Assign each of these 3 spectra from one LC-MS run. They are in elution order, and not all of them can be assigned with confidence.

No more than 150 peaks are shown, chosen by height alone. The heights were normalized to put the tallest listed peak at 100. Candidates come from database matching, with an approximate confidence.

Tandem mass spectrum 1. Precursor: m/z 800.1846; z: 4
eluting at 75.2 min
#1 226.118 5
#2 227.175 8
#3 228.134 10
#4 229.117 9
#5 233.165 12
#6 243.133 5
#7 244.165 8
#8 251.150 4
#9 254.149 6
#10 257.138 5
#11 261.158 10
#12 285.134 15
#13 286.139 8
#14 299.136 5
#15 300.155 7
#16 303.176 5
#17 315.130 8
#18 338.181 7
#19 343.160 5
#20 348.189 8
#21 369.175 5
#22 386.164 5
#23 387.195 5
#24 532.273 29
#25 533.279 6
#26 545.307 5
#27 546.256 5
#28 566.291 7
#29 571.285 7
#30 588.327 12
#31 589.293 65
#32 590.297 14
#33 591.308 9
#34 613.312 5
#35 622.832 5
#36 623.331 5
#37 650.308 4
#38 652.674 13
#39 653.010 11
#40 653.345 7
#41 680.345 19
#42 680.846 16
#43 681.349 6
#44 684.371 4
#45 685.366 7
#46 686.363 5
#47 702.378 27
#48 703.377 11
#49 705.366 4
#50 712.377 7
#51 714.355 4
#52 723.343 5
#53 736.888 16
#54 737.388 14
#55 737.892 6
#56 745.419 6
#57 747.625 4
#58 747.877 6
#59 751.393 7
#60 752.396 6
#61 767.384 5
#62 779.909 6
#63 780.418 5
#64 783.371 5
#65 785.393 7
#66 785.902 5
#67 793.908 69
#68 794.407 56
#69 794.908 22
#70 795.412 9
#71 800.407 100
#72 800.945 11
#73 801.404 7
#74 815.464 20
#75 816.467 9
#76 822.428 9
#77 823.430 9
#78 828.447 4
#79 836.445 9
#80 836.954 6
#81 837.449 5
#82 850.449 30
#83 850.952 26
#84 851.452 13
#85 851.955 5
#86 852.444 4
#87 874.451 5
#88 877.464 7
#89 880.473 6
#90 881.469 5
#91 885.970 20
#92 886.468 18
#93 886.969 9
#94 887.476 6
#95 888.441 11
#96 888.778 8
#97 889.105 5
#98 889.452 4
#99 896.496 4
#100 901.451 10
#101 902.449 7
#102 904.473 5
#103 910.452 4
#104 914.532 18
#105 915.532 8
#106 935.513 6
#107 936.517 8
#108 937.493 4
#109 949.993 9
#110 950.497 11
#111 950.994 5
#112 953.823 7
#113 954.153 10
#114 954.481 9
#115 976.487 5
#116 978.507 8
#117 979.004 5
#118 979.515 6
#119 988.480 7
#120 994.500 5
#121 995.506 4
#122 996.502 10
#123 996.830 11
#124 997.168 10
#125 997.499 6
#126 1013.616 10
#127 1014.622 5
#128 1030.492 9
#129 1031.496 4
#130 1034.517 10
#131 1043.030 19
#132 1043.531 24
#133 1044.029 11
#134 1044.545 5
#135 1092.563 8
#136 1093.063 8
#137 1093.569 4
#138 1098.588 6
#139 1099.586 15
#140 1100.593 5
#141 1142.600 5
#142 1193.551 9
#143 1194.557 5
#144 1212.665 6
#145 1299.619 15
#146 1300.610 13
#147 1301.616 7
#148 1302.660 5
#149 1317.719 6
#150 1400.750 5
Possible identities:
1) HFGPTQVLHNIDLNIAQGEVVVIIGPSGSGK isolated at M+1, 0.99
Neutral mass: 3196.709 Da (M+1 peak)
Annotation: 793.908 = b14(2+); 589.293 = y7; 794.407 = b14(2+) M+1; 850.449 = b15(2+); 532.273 = y6; 702.378 = y8; 850.952 = b15(2+) M+1; 1043.531 = b19(2+) M+1; 794.908 = b14(2+) M+2; 815.464 = y9; 885.970 = b16(2+); 680.345 = b12(2+); 1043.030 = b19(2+); 886.468 = b16(2+) M+1; 914.532 = y10; 736.888 = b13(2+); 680.846 = b12(2+) M+1; 285.134 = b2; 590.297 = y7 M+1; 737.388 = b13(2+) M+1; 652.674 = b18(3+); 851.452 = b15(2+) M+2; 950.497 = b17(2+) M+1; 703.377 = y8 M+1; 1044.029 = b19(2+) M+2; 653.010 = b18(3+) M+1; 1034.517 = b19-NH3(2+); 228.134 = internal QV; 795.412 = b14(2+) M+3; 229.117 = internal ID; 816.467 = y9 M+1; 949.993 = b17(2+); 886.969 = b16(2+) M+2; 978.507 = b18(2+); 227.175 = internal II; 315.130 = internal QGE; 286.139 = internal GEV; 1092.563 = b20(2+); 1093.063 = b20(2+) M+1; 348.189 = y4; 915.532 = y10 M+1; 785.393 = b14-NH3(2+); 653.345 = b18(3+) M+2; 877.464 = b16-NH3(2+); 571.285 = y7-H2O; 566.291 = b10(2+); 887.476 = b16(2+) M+3; 979.515 = b18(2+) M+2; 533.279 = y6 M+1; 681.349 = b12(2+) M+2; 737.892 = b13(2+) M+2; 880.473 = b8; 386.164 = internal AQGE; 623.331 = b11(2+) M+1; 881.469 = b8 M+1; 299.136 = internal GPSG; 950.994 = b17(2+) M+2; 851.955 = b15(2+) M+3; 767.384 = b7; 343.160 = internal NID; 622.832 = b11(2+); 257.138 = a2; 785.902 = b14-NH3(2+) M+1; 979.004 = b18(2+) M+1; 251.150 = internal LH; 650.308 = b6-H2O; 1093.569 = b20(2+) M+2; 684.371 = y8-H2O

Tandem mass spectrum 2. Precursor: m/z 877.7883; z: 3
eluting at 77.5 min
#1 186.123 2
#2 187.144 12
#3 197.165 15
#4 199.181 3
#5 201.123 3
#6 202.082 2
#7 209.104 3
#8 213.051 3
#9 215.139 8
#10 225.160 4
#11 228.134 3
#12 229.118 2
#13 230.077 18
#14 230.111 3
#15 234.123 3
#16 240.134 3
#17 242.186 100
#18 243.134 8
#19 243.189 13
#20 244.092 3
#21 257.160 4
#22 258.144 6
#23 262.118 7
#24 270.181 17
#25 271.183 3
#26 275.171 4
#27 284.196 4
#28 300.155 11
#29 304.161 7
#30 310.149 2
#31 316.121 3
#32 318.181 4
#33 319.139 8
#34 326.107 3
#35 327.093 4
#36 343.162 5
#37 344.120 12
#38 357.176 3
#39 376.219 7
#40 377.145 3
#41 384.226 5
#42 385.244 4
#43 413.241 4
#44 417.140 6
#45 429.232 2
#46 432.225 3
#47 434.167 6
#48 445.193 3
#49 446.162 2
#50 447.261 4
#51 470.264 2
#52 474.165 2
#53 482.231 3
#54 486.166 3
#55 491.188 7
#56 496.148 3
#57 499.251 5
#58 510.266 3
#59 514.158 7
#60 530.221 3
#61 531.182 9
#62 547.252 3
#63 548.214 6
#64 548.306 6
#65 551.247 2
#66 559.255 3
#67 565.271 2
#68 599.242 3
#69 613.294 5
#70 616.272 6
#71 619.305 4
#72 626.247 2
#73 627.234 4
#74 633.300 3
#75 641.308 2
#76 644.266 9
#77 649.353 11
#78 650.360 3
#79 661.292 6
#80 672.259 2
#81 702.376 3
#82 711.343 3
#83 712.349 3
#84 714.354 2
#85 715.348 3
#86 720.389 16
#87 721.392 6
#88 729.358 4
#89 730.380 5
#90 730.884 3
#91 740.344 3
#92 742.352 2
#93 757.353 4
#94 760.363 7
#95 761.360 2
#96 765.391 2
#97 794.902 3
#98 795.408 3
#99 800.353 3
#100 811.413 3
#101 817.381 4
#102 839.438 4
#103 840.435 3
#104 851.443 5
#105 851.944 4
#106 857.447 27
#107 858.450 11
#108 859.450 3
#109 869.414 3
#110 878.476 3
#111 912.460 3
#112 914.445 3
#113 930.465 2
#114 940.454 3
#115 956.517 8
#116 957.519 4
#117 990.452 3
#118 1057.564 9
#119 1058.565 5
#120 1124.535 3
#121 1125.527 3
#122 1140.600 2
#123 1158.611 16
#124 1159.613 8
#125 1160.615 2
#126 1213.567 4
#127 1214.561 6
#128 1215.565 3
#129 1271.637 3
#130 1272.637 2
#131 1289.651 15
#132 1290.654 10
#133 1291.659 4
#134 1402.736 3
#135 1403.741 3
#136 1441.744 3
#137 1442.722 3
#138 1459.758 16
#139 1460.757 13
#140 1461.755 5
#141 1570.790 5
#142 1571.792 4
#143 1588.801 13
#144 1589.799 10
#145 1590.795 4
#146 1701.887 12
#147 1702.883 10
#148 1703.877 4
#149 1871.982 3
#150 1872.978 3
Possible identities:
1) (cam)-VINDNFGIIEGLMTTVHATTATQK, 0.70
Neutral mass: 2630.343 Da
Annotation: 242.186 = a2; 857.447 = y8; 230.077 = internal ND; 270.181 = b2; 720.389 = y7; 1459.758 = y14; 1158.611 = y11; 1289.651 = y12; 1588.801 = y15; 243.189 = a2 M+1; 1460.757 = y14 M+1; 1701.887 = y16; 344.120 = internal NDN; 300.155 = internal IEG; 649.353 = y6; 858.450 = y8 M+1; 1589.799 = y15 M+1; 1290.654 = y12 M+1; 1702.883 = y16 M+1; 1057.564 = y10; 243.134 = internal IE; 215.139 = internal IE-CO; 1159.613 = y11 M+1; 319.139 = internal NFG; 956.517 = y9; 376.219 = y3; 262.118 = internal NF; 491.188 = internal NDNF; 760.363 = b6; 258.144 = y2-NH3; 721.392 = y7 M+1; 434.167 = internal DNFG; 548.306 = y5; 499.251 = b4; 1058.565 = y10 M+1; 851.443 = y16(2+); 384.226 = b3; 730.380 = y14(2+); 613.294 = b5; 1461.755 = y14 M+2; 343.162 = internal IND; 1570.790 = y15-H2O; 1590.795 = y15 M+2; 817.381 = b7; 1703.877 = y16 M+2; 839.438 = y8-H2O; 447.261 = y4; 275.171 = y2; 1571.792 = y15-H2O M+1; 318.181 = internal FGI; 851.944 = y16(2+) M+1; 257.160 = y2-H2O; 957.519 = y9 M+1; 413.241 = internal GIIE; 1291.659 = y12 M+2; 284.196 = internal GII; 209.104 = internal HA; 230.111 = internal TQ; 794.902 = y15(2+); 1402.736 = y13; 234.123 = internal NF-CO; 228.134 = internal IN; 702.376 = y7-H2O; 1442.722 = y14-NH3; 201.123 = internal TV; 800.353 = b7-NH3; 1872.978 = y18 M+1; 840.435 = y8-H2O M+1; 1871.982 = y18; 432.225 = internal NFGI; 650.360 = y6 M+1; 795.408 = y15(2+) M+1; 377.145 = internal DNF; 912.460 = b8-H2O; 1403.741 = y13 M+1; 1271.637 = y12-H2O; 1441.744 = y14-H2O; 730.884 = y14(2+) M+1; 859.450 = y8 M+2; 271.183 = b2 M+1; 761.360 = b6 M+1; 742.352 = b6-H2O; 1272.637 = y12-H2O M+1; 1140.600 = y11-H2O; 1160.615 = y11 M+2; 930.465 = b8; 202.082 = internal ND-CO; 429.232 = y8(2+); 310.149 = internal HAT

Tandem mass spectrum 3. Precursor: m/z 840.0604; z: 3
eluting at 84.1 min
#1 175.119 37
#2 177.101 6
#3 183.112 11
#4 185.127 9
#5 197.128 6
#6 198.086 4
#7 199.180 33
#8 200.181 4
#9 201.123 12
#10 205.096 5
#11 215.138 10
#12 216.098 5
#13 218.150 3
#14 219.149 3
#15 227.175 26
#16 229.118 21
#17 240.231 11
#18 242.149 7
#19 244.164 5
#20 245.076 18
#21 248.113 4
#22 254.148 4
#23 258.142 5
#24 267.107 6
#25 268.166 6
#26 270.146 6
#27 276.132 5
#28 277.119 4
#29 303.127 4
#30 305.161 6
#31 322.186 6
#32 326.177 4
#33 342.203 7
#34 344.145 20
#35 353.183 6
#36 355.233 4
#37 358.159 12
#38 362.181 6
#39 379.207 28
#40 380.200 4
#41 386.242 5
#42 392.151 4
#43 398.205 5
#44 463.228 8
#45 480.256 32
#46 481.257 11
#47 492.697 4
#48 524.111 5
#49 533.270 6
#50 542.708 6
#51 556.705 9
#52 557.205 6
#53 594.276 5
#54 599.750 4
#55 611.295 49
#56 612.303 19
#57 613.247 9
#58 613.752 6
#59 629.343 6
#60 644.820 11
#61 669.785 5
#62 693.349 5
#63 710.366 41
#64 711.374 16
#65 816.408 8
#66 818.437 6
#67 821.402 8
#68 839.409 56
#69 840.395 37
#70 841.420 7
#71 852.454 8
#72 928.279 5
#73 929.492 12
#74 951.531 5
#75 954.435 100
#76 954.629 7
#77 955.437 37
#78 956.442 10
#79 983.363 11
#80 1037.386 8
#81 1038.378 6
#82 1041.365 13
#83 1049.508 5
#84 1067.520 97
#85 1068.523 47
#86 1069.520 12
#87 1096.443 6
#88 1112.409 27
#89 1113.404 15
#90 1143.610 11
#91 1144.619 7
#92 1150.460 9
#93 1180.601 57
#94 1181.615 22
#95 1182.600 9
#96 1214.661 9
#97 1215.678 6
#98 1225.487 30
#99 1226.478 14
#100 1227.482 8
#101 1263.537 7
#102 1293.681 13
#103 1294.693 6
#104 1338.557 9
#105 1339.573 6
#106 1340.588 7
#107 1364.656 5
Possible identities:
1) ALC(gsh)DEFGALLIIDEVMTGFR, 0.85
Neutral mass: 2517.159 Da
Annotation: 954.435 = y8; 1067.520 = y9; 1180.601 = y10; 611.295 = y5; 1068.523 = y9 M+1; 710.366 = y6; 955.437 = y8 M+1; 175.119 = y1; 199.180 = internal LL-CO; 480.256 = y4; 1225.487 = b9; 379.207 = y3; 1112.409 = b8; 227.175 = internal LL; 1181.615 = y10 M+1; 229.118 = internal ID; 344.145 = internal DEV; 612.303 = y5 M+1; 245.076 = internal DE; 711.374 = y6 M+1; 1113.404 = b8 M+1; 1041.365 = b7; 1293.681 = y11; 201.123 = internal ID-CO; 1069.520 = y9 M+2; 358.159 = internal IDE; 481.257 = y4 M+1; 956.442 = y8 M+2; 185.127 = b2; 463.228 = y4-NH3; 821.402 = y7-H2O; 342.203 = internal IID; 242.149 = internal GAL; 362.181 = y3-NH3; 1294.693 = y11 M+1; 177.101 = internal FG-CO; 322.186 = y2; 305.161 = y2-NH3; 205.096 = internal FG; 1049.508 = y9-H2O; 524.111 = internal C(gsh)D; 594.276 = y5-NH3; 276.132 = internal FGA; 355.233 = internal GALL; 200.181 = internal LL-CO M+1; 277.119 = internal EF

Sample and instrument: The sample was taken from Escherichia coli. The enzyme used for digestion was trypsin. Setup: Q Exactive, HCD.